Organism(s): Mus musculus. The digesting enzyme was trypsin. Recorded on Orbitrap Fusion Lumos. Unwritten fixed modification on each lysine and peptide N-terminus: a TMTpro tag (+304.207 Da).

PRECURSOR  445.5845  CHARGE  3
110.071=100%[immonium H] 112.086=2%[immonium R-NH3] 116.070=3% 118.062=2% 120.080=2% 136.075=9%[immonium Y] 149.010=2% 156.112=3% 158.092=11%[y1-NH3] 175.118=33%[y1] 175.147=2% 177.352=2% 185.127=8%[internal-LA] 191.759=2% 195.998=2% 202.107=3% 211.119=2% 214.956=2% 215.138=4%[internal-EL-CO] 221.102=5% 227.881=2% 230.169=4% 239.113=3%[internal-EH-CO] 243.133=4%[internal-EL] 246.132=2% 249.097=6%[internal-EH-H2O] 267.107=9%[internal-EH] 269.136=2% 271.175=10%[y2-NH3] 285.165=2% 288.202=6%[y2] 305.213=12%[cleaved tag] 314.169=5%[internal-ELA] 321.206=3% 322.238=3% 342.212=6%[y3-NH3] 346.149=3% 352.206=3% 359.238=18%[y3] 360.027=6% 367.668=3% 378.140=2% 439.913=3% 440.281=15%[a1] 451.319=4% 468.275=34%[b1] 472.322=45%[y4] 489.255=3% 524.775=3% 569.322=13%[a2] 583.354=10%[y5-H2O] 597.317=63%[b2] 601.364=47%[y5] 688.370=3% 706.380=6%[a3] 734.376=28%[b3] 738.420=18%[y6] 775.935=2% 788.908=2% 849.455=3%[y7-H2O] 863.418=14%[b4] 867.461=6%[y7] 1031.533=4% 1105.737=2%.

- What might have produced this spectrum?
  YEHELALR
Probability correct: 99%

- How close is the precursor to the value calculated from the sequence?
  The expected m/z is 445.5844, making the error +0.1 ppm.

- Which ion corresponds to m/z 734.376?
  m/z 734.376: b3, the first 3 residues (YEH), charge 1+.